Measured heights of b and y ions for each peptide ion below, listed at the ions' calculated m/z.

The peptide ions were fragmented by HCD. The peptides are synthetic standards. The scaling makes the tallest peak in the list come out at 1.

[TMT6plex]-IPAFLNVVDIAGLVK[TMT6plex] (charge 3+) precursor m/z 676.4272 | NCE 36
343.254  0.253 [b1]
376.276  0.816 [y1]
475.344  0.782 [y2]
511.344  0.161 [b3]
588.428  0.241 [y3]
645.450  1.000 [y4]
658.413  0.851 [b4]
716.487  0.552 [y5]
771.497  0.575 [b5]
829.571  0.057 [y6]
885.540  0.919 [b6]
944.598  0.299 [y7]
984.608  0.241 [b7]
1198.703  0.356 [b9]

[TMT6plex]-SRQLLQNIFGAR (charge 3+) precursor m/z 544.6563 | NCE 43
175.119  0.603 [y1]
237.155  0.211 [b2++]
246.156  0.042 [y2]
301.185  0.139 [b3++]
303.178  0.181 [y3]
317.202  0.030 [b1]
357.727  0.108 [b4++]
414.269  0.139 [b5++]
450.246  0.392 [y4]
473.303  0.175 [b2]
478.298  0.343 [b6++]
535.319  1.000 [b7++]
563.330  0.163 [y5]
591.861  0.181 [b8++]
601.362  0.024 [b3]
665.396  0.060 [b9++]
677.373  0.265 [y6]
693.906  0.078 [b10++]
714.446  0.042 [b4]
729.425  0.072 [b11++]
805.432  0.217 [y7]
827.530  0.042 [b5]
918.516  0.114 [y8]
955.589  0.024 [b6]
1031.600  0.048 [y9]
1069.632  0.078 [b7]
1159.658  0.030 [y10]

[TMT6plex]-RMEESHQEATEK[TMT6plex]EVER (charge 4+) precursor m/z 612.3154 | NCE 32
175.119  0.692 [y1]
323.681  0.128 [b3++]
388.202  0.205 [b4++]
403.230  0.128 [y3]
419.535  0.103 [b8+++]
431.718  0.205 [b5++]
445.269  0.256 [y5++]
500.248  0.667 [b6++]
528.944  0.154 [y11+++]
557.955  0.282 [y12+++]
560.314  0.103 [y7++]
564.277  0.539 [b7++]
595.833  0.461 [y8++]
628.798  0.436 [b8++]
638.996  0.231 [b12+++]
660.354  0.872 [y9++]
664.317  0.231 [b9++]
682.010  0.487 [b13+++]
715.033  0.205 [b14+++]
724.383  0.923 [y10++]
758.047  1.000 [b15+++]
775.397  0.308 [b4]
836.429  0.308 [y12++]
999.488  0.154 [b6]

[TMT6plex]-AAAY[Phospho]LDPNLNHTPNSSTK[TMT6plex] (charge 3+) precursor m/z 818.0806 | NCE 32
301.207  0.080 [b1]
372.244  0.070 [b2]
376.276  0.120 [y1]
431.745  0.030 [y6++]
443.282  0.040 [b3]
477.323  0.030 [y2]
482.269  0.030 [y7++]
550.799  0.060 [y8++]
564.355  0.060 [y3]
607.820  0.060 [y9++]
651.387  0.050 [y4]
664.362  0.020 [y10++]
686.311  0.060 [b4]
745.356  0.210 [b11++]
765.430  0.060 [y5]
769.910  0.600 [y12++]
795.879  0.140 [b12++]
799.395  0.070 [b5]
862.483  1.000 [y6]
914.422  0.880 [b6]
963.531  0.160 [y7]
1100.590  0.060 [y8]
1125.518  0.040 [b8]
1214.633  0.030 [y9]
1238.602  0.050 [b9]
1352.645  0.080 [b10]

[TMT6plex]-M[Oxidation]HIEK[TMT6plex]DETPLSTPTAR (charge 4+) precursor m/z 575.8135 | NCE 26
175.119  0.026 [y1]
222.632  0.218 [y4++]
257.636  0.038 [b2++]
273.156  0.064 [y5++]
314.178  0.051 [b3++]
347.204  0.038 [y3]
371.888  0.026 [b5+++]
378.699  0.051 [b4++]
410.230  0.179 [b6+++]
421.740  0.603 [y8++]
444.257  0.782 [y4]
453.244  0.256 [b7+++]
472.264  0.205 [y9++]
486.927  0.782 [b8+++]
514.265  0.141 [b2]
519.278  0.346 [b9+++]
545.304  0.244 [y5]
556.973  0.487 [b10+++]
558.635  0.026 [y13+++]
585.983  0.128 [b11+++]
614.842  0.077 [b6++]
619.666  0.038 [b12+++]
632.336  0.923 [y6]
679.363  0.192 [b7++]
709.378  0.026 [b15+++]
729.887  1.000 [b8++]
745.420  0.179 [y7]
772.928  0.038 [y12++]
834.955  0.154 [b10++]
837.449  0.115 [y13++]
842.473  0.513 [y8]
878.471  0.064 [b11++]
893.991  0.013 [y14++]
928.995  0.051 [b12++]
943.521  0.038 [y9]
1072.563  0.026 [y10]

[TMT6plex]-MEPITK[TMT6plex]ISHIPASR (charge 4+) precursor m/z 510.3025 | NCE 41
175.119  0.160 [y1]
215.624  0.080 [y4++]
262.151  0.040 [y2]
333.188  0.090 [y3]
361.211  0.110 [b1]
430.241  1.000 [y4]
490.253  0.490 [b2]
543.325  0.100 [y5]
579.852  0.480 [b6++]
587.306  0.170 [b3]
619.383  0.020 [y9++]
636.393  0.220 [b7++]
669.906  0.030 [y10++]
679.910  0.330 [b8++]
700.390  0.070 [b4]
726.448  0.010 [y11++]
748.439  0.030 [b9++]
767.416  0.050 [y7]
801.438  0.020 [b5]
880.500  0.010 [y8]

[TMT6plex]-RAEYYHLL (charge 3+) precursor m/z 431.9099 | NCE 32
132.102  0.060 [y1]
193.639  0.010 [b1++]
245.186  0.100 [y2]
293.679  0.080 [b3++]
375.211  0.230 [b4++]
382.245  0.020 [y3]
386.271  0.010 [b1]
456.742  1.000 [b5++]
525.272  0.870 [b6++]
581.814  0.020 [b7++]
586.351  0.030 [b3]
749.414  0.080 [b4]
912.478  0.330 [b5]

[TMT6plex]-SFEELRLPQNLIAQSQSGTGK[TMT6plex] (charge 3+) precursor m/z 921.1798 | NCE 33
317.202  0.183 [b1]
376.276  0.312 [y1]
433.297  0.365 [y2]
447.248  0.043 [y7++]
464.271  0.118 [b2]
496.274  0.226 [b6++]
511.277  0.054 [y8++]
534.345  0.226 [y3]
546.796  0.065 [y9++]
552.816  0.140 [b7++]
591.366  0.581 [y4]
593.313  0.226 [b3]
665.372  0.097 [b9++]
678.398  0.785 [y5]
778.935  0.828 [b11++]
806.457  0.237 [y6]
829.457  0.118 [y14++]
835.477  1.000 [b12++]
870.996  0.677 [b13++]
893.489  0.817 [y7]
935.025  0.591 [b14++]
964.050  0.086 [y16++]
978.541  0.323 [b15++]
991.541  0.043 [b6]
1020.592  0.495 [y17++]
1021.548  0.409 [y8]
1042.571  0.301 [b16++]
1085.113  0.097 [y18++]
1086.087  0.237 [b17++]
1092.585  0.538 [y9]
1104.625  0.108 [b7]
1114.597  0.043 [b18++]
1149.634  0.065 [y19++]
1205.669  0.129 [y10]
1223.169  0.075 [y20++]

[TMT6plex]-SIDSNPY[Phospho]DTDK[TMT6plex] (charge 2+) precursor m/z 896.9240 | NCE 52
317.202  1.000 [b1]
376.276  0.450 [y1]
430.286  0.180 [b2]
491.303  0.080 [y2]
545.313  0.790 [b3]
592.350  0.110 [y3]
632.345  0.130 [b4]
746.388  0.040 [b5]

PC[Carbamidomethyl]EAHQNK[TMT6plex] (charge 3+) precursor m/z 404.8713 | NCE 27
258.091  0.120 [b2]
298.118  0.110 [b5++]
309.692  0.060 [y3++]
362.148  0.190 [b6++]
376.276  0.170 [y1]
378.222  0.200 [y4++]
387.133  0.080 [b3]
413.740  0.150 [y5++]
458.170  0.140 [b4]
478.262  0.190 [y6++]
490.319  0.430 [y2]
558.277  1.000 [y7++]
595.229  0.130 [b5]
618.377  0.270 [y3]

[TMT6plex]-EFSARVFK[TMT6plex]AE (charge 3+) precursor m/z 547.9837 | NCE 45
148.060  0.260 [y1]
219.098  0.150 [y2]
359.213  0.940 [b1]
410.729  0.430 [b5++]
460.264  0.050 [b6++]
489.800  0.060 [y6++]
506.281  0.650 [b2]
533.798  0.090 [b7++]
568.835  0.140 [y8++]
576.355  0.620 [y3]
593.313  1.000 [b3]
642.369  0.440 [y9++]
664.350  0.510 [b4]
723.424  0.770 [y4]
822.492  0.380 [y5]
1066.588  0.100 [b7]